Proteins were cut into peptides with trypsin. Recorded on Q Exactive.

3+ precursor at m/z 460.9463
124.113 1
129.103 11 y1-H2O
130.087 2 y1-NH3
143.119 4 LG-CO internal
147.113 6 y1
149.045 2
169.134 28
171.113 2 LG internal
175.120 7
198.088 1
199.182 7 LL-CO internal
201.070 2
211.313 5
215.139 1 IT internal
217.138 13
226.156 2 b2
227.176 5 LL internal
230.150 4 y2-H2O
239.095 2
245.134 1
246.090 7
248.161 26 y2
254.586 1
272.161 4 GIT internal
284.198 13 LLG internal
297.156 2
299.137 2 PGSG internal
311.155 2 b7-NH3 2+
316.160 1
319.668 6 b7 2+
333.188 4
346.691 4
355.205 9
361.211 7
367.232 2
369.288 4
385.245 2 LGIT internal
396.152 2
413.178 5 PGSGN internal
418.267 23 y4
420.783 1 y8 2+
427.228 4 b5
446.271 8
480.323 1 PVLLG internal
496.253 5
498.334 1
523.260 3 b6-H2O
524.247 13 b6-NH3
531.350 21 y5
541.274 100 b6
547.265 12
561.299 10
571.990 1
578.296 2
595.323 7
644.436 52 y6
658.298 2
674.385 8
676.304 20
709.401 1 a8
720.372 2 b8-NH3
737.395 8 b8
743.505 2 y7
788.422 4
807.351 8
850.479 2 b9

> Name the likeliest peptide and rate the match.
KPGSGNPVLLGITK (prob. 0.99)